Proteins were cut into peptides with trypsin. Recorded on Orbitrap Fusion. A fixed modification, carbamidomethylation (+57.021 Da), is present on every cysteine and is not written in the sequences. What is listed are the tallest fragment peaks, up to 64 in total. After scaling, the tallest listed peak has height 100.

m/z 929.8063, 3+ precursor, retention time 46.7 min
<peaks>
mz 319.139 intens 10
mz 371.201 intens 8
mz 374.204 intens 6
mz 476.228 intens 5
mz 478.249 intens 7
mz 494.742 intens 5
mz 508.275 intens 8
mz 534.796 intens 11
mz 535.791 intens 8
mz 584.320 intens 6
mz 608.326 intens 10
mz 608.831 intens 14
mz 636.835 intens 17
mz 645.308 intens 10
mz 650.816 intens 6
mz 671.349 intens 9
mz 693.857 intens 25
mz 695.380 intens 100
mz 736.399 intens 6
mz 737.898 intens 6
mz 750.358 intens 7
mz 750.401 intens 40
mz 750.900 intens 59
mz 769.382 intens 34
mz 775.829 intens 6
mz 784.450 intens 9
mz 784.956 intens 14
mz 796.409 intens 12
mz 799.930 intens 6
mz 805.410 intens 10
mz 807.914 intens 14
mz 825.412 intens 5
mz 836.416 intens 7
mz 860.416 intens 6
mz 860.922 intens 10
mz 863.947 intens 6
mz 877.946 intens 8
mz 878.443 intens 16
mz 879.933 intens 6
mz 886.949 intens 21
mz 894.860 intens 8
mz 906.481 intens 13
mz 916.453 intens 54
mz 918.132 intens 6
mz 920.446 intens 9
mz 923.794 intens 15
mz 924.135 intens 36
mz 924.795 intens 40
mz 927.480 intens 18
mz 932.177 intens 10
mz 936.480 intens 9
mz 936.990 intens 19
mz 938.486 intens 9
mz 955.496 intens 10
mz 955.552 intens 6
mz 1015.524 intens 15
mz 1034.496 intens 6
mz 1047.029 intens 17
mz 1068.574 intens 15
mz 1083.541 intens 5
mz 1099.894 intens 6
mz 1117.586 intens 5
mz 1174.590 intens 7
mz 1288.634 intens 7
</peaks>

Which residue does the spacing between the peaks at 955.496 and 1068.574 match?
The residue mass of leucine or isoleucine (L/I) is 113.084, which matches the gap of 113.078.

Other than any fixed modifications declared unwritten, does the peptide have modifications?
No modifications to list.

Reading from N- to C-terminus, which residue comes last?
K = lysine.

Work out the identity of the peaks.
508.275	y4
769.382	y6
916.453	y7
1015.524	y8
860.416	y15 2+
1047.029	y18 2+
371.201	b3
695.380	b6
955.496	b8
478.249	b8 2+
1068.574	b9
534.796	b9 2+
608.326	b10 2+
636.835	b11 2+
693.857	b12 2+
750.401	b13 2+
807.914	b14 2+
836.416	b15 2+
886.949	b16 2+
936.480	b17 2+
1083.541	b19 2+
877.946	b16-H2O 2+
878.443	b16-NH3 2+
927.480	b17-H2O 2+
923.794	prec-H2O 3+
924.135	prec-NH3 3+
319.139	int FGN
374.204	int IPY
608.831	b10 2+ iso1
750.900	b13 2+ iso1
860.922	y15 2+ iso1
936.990	b17 2+ iso1

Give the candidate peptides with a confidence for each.
1) DRVPNIPYLFGNLDGTVFFNDVFK: 99%

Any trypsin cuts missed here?
1 found, after R2.

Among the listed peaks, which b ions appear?
b3, b6, b8, b9, b10, b11, b12, b13, b14, b15, b16, b17 and b19.

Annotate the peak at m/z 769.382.
That peak, m/z 769.382, is y6: the last 6 residues (FNDVFK), charge 1+.